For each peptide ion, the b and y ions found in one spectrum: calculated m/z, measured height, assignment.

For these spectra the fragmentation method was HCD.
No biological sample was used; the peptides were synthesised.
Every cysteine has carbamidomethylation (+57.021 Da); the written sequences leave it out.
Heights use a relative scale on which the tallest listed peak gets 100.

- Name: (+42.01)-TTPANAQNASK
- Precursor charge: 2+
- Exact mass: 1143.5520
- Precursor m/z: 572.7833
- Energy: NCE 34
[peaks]
147.1128 = 12.0 "y1"
234.1448 = 18.0 "y2"
305.1819 = 8.0 "y3"
342.1660 = 3.0 "b3"
402.2039 = 4.0 "y8++"
419.2249 = 16.0 "y4"
450.7303 = 100.0 "y9++"
501.2542 = 10.0 "y10++"
547.2834 = 13.0 "y5"
598.2831 = 1.0 "b6"
618.3206 = 19.0 "y6"
732.3635 = 51.0 "y7"
803.4006 = 46.0 "y8"
900.4534 = 52.0 "y9"
1001.5010 = 2.0 "y10"
//

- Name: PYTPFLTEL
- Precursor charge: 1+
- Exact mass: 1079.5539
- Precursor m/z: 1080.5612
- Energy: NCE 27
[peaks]
261.1234 = 7.0 "b2"
362.1711 = 27.0 "b3"
475.2762 = 5.0 "y4"
606.2922 = 17.0 "b5"
622.3447 = 3.0 "y5"
719.3974 = 100.0 "y6"
820.4240 = 27.0 "b7"
949.4666 = 12.0 "b8"
//

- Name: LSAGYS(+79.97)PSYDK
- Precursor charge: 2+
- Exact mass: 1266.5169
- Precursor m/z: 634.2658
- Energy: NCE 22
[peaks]
147.1128 = 9.0 "y1"
201.1234 = 59.0 "b2"
262.1397 = 14.0 "y2"
272.1605 = 4.0 "b3"
329.1819 = 8.0 "b4"
425.2031 = 7.0 "y3"
470.1784 = 6.0 "y7++"
492.2453 = 11.0 "b5"
498.6891 = 6.0 "y8++"
512.2351 = 3.0 "y4"
534.2077 = 100.0 "y9++"
577.7237 = 46.0 "y10++"
609.2878 = 45.0 "y5"
659.2437 = 2.0 "b6"
776.2863 = 37.0 "y6"
939.3495 = 22.0 "y7"
996.3710 = 68.0 "y8"
1006.3918 = 3.0 "b9"
1067.4081 = 94.0 "y9"
1121.4187 = 8.0 "b10"
1154.4402 = 50.0 "y10"
//

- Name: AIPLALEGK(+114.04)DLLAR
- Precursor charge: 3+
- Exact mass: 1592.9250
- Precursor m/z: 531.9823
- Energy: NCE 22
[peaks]
185.1284 = 12.5 "b2"
246.1561 = 2.3 "y2"
282.1812 = 2.3 "b3"
359.2401 = 2.3 "y3"
443.7589 = 2.3 "y7++"
472.3242 = 2.3 "y4"
564.8222 = 1.1 "y9++"
587.3511 = 2.3 "y5"
600.3408 = 5.7 "y10++"
656.8828 = 1.1 "y11++"
705.4092 = 100.0 "y12++"
886.5105 = 1.1 "y7"
//

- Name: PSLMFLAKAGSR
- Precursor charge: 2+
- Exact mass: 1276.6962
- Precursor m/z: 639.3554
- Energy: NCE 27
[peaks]
175.1190 = 18.0 "y1"
185.0921 = 29.0 "b2"
298.1761 = 50.0 "b3"
319.1725 = 23.0 "y3"
390.2096 = 26.0 "y4"
429.2166 = 22.0 "b4"
490.7709 = 10.0 "y9++"
518.3045 = 43.0 "y5"
547.3130 = 65.0 "y10++"
576.2850 = 24.0 "b5"
589.3416 = 70.0 "y6"
590.8290 = 75.0 "y11++"
689.3691 = 20.0 "b6"
702.4257 = 71.0 "y7"
760.4062 = 17.0 "b7"
849.4941 = 100.0 "y8"
888.5012 = 21.0 "b8"
980.5346 = 76.0 "y9"
1093.6187 = 29.0 "y10"
1180.6506 = 25.0 "y11"
//

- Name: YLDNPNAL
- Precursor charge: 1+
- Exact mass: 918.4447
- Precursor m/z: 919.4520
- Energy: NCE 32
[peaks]
132.1019 = 1.0 "y1"
203.1390 = 3.0 "y2"
277.1547 = 31.0 "b2"
317.1819 = 12.0 "y3"
392.1816 = 28.0 "b3"
414.2347 = 100.0 "y4"
506.2245 = 19.0 "b4"
528.2776 = 4.0 "y5"
603.2773 = 11.0 "b5"
717.3203 = 3.0 "b6"
788.3574 = 9.0 "b7"
//

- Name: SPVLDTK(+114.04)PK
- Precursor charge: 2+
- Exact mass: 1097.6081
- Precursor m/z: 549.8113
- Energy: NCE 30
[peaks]
147.1128 = 2.0 "y1"
185.0921 = 44.0 "b2"
244.1656 = 23.0 "y2"
284.1605 = 53.0 "b3"
397.2445 = 11.0 "b4"
457.7689 = 2.0 "y7++"
486.3035 = 10.0 "y3"
506.2953 = 46.0 "y8++"
512.2715 = 7.0 "b5"
587.3511 = 31.0 "y4"
613.3192 = 1.0 "b6"
702.3781 = 71.0 "y5"
815.4622 = 100.0 "y6"
855.4570 = 4.0 "b7"
914.5306 = 48.0 "y7"
//

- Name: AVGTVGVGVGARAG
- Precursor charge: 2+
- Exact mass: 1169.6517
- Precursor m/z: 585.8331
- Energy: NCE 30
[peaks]
171.1128 = 21.0 "b2"
228.1343 = 8.0 "b3"
303.1775 = 3.0 "y3"
329.1819 = 23.0 "b4"
374.2146 = 4.0 "y4"
421.7458 = 4.0 "y10++"
428.2504 = 4.0 "b5"
431.2361 = 25.0 "y5"
485.2718 = 6.0 "b6"
500.7803 = 1.0 "y12++"
530.3045 = 10.0 "y6"
550.3146 = 2.0 "y13++"
584.3402 = 4.0 "b7"
587.3260 = 71.0 "y7"
686.3944 = 18.0 "y8"
743.4158 = 100.0 "y9"
842.4843 = 35.0 "y10"
943.5320 = 6.0 "y11"
1000.5534 = 36.0 "y12"
//

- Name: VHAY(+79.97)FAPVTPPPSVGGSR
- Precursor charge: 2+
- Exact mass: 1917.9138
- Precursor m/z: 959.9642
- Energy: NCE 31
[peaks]
175.1190 = 2.0 "y1"
237.1346 = 26.0 "b2"
262.1510 = 1.0 "y2"
308.1717 = 19.0 "b3"
376.1939 = 6.0 "y4"
427.2299 = 1.0 "y9++"
551.2014 = 21.0 "b4"
659.3471 = 5.0 "y7"
698.2698 = 22.0 "b5"
756.3999 = 11.0 "y8"
769.3069 = 58.0 "b6"
853.4526 = 87.0 "y9"
866.3597 = 1.0 "b7"
910.4300 = 11.0 "y17++"
954.5003 = 22.0 "y10"
965.4281 = 8.0 "b8"
1053.5687 = 5.0 "y11"
1066.4757 = 6.0 "b9"
1150.6215 = 100.0 "y12"
1221.6586 = 24.0 "y13"
1368.7271 = 14.0 "y14"
1611.7567 = 6.0 "y15"
1682.7938 = 10.0 "y16"
//

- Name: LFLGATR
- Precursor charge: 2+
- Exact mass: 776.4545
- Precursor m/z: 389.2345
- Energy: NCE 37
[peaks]
175.1190 = 35.0 "y1"
261.1598 = 15.0 "b2"
276.1666 = 4.0 "y2"
347.2037 = 6.0 "y3"
404.2252 = 69.0 "y4"
517.3093 = 100.0 "y5"
664.3777 = 26.0 "y6"
//

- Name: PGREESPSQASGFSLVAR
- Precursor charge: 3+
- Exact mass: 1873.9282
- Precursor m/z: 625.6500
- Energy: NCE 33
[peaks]
155.0815 = 2.0 "b2"
175.1190 = 11.0 "y1"
246.1561 = 8.0 "y2"
311.1826 = 4.0 "b3"
328.6536 = 11.0 "b6++"
345.2245 = 11.0 "y3"
346.7081 = 2.0 "y6++"
377.1799 = 18.0 "b7++"
420.6960 = 20.0 "b8++"
440.2252 = 3.0 "b4"
458.3085 = 13.0 "y4"
484.7253 = 31.0 "b9++"
520.2438 = 16.0 "b10++"
545.3406 = 45.0 "y5"
563.7598 = 4.0 "b11++"
569.2678 = 16.0 "b5"
592.2706 = 2.0 "b12++"
656.2998 = 44.0 "b6"
692.4090 = 22.0 "y6"
749.4304 = 60.0 "y7"
753.3526 = 1.0 "b7"
836.4625 = 100.0 "y8"
840.3846 = 28.0 "b8"
907.4996 = 61.0 "y9"
968.4432 = 14.0 "b9"
1035.5582 = 9.0 "y10"
1039.4803 = 6.0 "b10"
1122.5902 = 5.0 "y11"
1183.5338 = 3.0 "b12"
//

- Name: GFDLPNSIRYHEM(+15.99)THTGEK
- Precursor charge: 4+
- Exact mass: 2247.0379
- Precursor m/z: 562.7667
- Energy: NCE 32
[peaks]
147.1128 = 9.0 "y1"
205.0972 = 19.0 "b2"
320.1241 = 25.0 "b3"
333.1768 = 5.0 "y3"
434.2245 = 8.0 "y4"
474.7082 = 2.0 "y8++"
543.2377 = 1.0 "y9++"
571.2834 = 3.0 "y5"
573.6020 = 2.0 "y14+++"
605.9529 = 100.0 "y15+++"
643.6476 = 9.0 "y16+++"
644.3038 = 5.0 "b6"
672.3311 = 1.0 "y6"
681.9899 = 6.0 "y17+++"
702.8199 = 3.0 "y11++"
731.3359 = 2.0 "b7"
759.3619 = 5.0 "y12++"
802.8779 = 16.0 "y13++"
819.3665 = 5.0 "y7"
859.8994 = 16.0 "y14++"
908.4258 = 32.0 "y15++"
948.4091 = 3.0 "y8"
//